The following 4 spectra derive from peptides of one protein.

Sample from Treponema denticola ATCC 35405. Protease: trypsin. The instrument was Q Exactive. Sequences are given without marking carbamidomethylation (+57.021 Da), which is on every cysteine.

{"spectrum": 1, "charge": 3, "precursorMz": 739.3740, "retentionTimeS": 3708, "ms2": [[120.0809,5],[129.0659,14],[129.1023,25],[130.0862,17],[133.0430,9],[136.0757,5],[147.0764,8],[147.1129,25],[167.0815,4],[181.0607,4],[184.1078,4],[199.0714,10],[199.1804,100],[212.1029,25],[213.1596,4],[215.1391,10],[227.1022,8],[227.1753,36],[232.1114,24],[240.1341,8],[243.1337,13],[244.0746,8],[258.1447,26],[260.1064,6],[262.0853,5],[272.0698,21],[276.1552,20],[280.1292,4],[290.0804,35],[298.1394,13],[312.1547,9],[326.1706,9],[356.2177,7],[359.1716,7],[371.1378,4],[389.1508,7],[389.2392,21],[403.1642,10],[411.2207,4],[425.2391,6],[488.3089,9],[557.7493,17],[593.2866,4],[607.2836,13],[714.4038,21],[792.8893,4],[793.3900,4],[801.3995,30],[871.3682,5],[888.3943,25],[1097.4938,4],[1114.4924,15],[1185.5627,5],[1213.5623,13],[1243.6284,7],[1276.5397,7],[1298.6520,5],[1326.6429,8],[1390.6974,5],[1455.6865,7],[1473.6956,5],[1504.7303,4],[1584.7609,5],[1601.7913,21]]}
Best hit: IIECVPNFSNGRDPEVLEK (0.99)
What each peak is: 120.0809 immonium F | 129.1023 y1-H2O | 130.0862 y1-NH3 | 133.0430 immonium C(cam) | 147.1129 y1 | 184.1078 int(PN-CO) | 199.1804 a2 | 212.1029 int(PN) | 213.1596 int(VL) | 215.1391 int(IE-CO) | 227.1022 int(PE) | 227.1753 b2 | 232.1114 int(CV-CO) | 243.1337 int(IE) | 258.1447 y2-H2O | 260.1064 int(CV) | 262.0853 int(EC-CO) | 272.0698 int(EC-H2O) | 276.1552 y2 | 290.0804 int(EC) | 326.1706 int(PEV) | 356.2177 b3 | 359.1716 int(PNF) | 371.1378 int(ECV-H2O) | 389.1508 int(ECV) | 389.2392 y3 | 403.1642 int(IEC) | 488.3089 y4 | 714.4038 y6 | 792.8893 y14-NH3++ | 793.3900 y14-NH3++ 13C | 801.3995 y14++ | 1213.5623 b11-H2O | 1243.6284 y11 | 1390.6974 y12 | 1504.7303 y13 | 1584.7609 y14-NH3 | 1601.7913 y14

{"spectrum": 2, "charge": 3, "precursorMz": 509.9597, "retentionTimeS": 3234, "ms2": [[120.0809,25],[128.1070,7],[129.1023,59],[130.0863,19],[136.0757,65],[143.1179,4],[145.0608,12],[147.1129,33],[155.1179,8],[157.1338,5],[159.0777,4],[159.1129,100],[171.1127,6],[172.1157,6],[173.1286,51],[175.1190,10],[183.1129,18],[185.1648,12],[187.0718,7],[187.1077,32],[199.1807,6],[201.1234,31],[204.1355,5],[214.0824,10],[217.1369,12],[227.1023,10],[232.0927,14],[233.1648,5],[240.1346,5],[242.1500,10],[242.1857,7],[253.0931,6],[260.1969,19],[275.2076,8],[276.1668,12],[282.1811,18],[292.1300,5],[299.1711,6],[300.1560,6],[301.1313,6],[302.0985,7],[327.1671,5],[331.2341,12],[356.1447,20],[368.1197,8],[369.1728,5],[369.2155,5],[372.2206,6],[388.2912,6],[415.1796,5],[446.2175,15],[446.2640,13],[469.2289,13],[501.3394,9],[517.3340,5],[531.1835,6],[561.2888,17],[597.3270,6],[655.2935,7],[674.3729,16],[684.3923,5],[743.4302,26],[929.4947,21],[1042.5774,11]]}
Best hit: SVVTVIGEPEELKK (0.99)
What each peak is: 129.1023 y1-H2O | 130.0863 y1-NH3 | 147.1129 y1 | 159.1129 a2 | 187.1077 b2 | 275.2076 y2 | 300.1560 int(IGE) | 356.1447 int(EPE) | 369.2155 b4-H2O | 372.2206 y6++ | 388.2912 y3 | 469.2289 int(PEEL) | 517.3340 y4 | 597.3270 int(PEELK) | 743.4302 y6 | 929.4947 y8 | 1042.5774 y9

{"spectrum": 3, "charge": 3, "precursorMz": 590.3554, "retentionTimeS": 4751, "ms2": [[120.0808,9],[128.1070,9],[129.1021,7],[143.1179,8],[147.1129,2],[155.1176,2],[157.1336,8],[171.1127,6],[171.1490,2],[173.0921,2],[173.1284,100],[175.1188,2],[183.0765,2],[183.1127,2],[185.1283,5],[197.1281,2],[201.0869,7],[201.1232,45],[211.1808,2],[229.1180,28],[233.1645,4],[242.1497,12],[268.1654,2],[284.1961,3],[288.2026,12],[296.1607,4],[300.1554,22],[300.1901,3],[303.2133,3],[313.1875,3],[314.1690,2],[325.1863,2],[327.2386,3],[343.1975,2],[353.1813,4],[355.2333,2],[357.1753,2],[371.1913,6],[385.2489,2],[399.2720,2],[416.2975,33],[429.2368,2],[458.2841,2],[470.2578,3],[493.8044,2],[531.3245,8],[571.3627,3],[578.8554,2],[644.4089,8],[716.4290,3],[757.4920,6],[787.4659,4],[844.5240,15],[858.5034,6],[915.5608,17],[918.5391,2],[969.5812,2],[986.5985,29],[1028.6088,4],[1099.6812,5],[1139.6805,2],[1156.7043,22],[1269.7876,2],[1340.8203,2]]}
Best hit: TVVEAIGIAASLIDLRK (0.99)
What each peak is: 129.1021 y1-H2O | 143.1179 int(IG-CO) | 147.1129 y1 | 157.1336 int(AI-CO) | 171.1127 int(IG) | 173.0921 int(EA-CO) | 173.1284 a2 | 183.0765 int(EA-H2O) | 183.1127 b2-H2O | 185.1283 int(AI) | 201.0869 int(EA) | 201.1232 b2 | 229.1180 int(VE) | 242.1497 int(AIG) | 284.1961 int(IGI) | 296.1607 int(EAI-H2O) | 300.1554 int(VEA) | 300.1901 b3 | 303.2133 y2 | 313.1875 int(GIAA) | 314.1690 int(EAI) | 343.1975 int(IAAS) | 355.2333 int(AIGI) | 371.1913 int(EAIG) | 399.2720 y3-NH3 | 416.2975 y3 | 429.2368 b4 | 458.2841 y8++ | 493.8044 y9++ | 531.3245 y4 | 578.8554 y11++ | 644.4089 y5 | 757.4920 y6 | 844.5240 y7 | 915.5608 y8 | 986.5985 y9 | 1099.6812 y10 | 1139.6805 y11-NH3 | 1156.7043 y11 | 1269.7876 y12 | 1340.8203 y13

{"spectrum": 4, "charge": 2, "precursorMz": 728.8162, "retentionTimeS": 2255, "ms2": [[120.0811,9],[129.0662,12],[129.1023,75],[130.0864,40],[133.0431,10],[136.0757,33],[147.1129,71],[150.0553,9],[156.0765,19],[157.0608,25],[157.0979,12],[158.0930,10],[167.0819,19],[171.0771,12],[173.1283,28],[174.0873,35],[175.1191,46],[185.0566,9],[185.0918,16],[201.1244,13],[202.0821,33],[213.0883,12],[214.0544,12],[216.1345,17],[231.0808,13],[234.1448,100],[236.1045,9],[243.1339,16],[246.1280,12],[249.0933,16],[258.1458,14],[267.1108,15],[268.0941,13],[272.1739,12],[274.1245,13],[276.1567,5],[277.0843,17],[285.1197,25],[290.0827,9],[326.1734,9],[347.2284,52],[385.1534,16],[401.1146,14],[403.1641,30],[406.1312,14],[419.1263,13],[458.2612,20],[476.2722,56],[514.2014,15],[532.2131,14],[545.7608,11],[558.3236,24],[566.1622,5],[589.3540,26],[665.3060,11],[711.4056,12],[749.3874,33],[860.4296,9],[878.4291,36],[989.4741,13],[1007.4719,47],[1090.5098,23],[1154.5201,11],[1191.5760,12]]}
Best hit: NSTM(+15.99)EECIELSK (0.99)
What each peak is: 129.1023 y1-H2O | 130.0864 y1-NH3 | 133.0431 immonium C(cam) | 147.1129 y1 | 173.1283 int(LS-CO) | 174.0873 a2 | 185.0566 b2-NH3 | 201.1244 int(LS) | 202.0821 b2 | 216.1345 y2-H2O | 234.1448 y2 | 243.1339 int(IE) | 246.1280 int(CI-CO) | 274.1245 int(CI) | 277.0843 int(M(+15.99)E) | 285.1197 b3-H2O | 290.0827 int(EC) | 347.2284 y3 | 385.1534 int(ECI-H2O) | 401.1146 int(EEC-H2O) | 403.1641 int(ECI) | 406.1312 int(M(+15.99)EE) | 419.1263 int(EEC) | 458.2612 y4-H2O | 476.2722 y4 | 566.1622 int(M(+15.99)EEC) | 589.3540 y5 | 749.3874 y6 | 878.4291 y7 | 1007.4719 y8 | 1090.5098 y9-CH4SO

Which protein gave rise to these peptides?
glutamate formimidoyltransferase (TDE_0296, Q73QZ7).

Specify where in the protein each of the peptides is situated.
IIECVPNFSNGRDPEVLEK (5-23), SVVTVIGEPEELKK (48-61), TVVEAIGIAASLIDLRK (62-78), NSTMEECIELSK (99-110).

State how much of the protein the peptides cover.
62 of 299 amino acid residues (21%).